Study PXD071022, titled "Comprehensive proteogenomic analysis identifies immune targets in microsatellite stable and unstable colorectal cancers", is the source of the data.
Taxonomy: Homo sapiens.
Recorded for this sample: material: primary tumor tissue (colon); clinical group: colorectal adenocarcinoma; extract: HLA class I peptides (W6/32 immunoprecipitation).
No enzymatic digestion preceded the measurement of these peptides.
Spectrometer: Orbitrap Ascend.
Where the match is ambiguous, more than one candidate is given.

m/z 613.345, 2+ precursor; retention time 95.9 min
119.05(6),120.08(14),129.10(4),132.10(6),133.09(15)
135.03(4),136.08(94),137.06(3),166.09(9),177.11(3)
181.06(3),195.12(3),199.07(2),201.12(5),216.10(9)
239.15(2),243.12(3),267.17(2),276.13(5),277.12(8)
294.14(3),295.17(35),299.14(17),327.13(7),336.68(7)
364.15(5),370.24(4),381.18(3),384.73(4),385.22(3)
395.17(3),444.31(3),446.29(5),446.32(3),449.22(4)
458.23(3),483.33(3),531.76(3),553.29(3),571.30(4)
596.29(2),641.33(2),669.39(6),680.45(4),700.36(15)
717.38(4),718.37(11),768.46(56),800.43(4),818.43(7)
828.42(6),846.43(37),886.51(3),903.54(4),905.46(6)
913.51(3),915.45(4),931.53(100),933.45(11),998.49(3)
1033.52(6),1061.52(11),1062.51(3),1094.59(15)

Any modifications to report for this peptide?
No, none.

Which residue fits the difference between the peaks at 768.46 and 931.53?
Taking the difference yields 163.07, in agreement with tyrosine (Y), residue mass 163.06.

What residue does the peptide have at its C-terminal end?
Leucine or isoleucine, L/I.

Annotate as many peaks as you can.
132.10: y1, 136.08: imm(Y), 239.15: b2-H2O, 295.17: y2, 299.14: YY-CO internal, 327.13: YY internal, 370.24: b3, 384.73: b7++, 458.23: y3, 483.33: b4, 669.39: b6, 768.46: b7, 903.54: a8, 913.51: b8-H2O, 931.53: b8, 1094.59: b9

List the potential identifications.
KQILEGVYYL
Match confidence: very high, 99%
Further peaks fit a co-eluting peptide: EVRWFQSQF, charge 2, m/z 613.80; its peaks: 166.09: y1, 294.14: y2, 381.18: y3, 385.22: b3, 571.30: b4, 718.37: b5, 846.43: b6, 933.45: b7, 998.49: y7, 1061.52: b8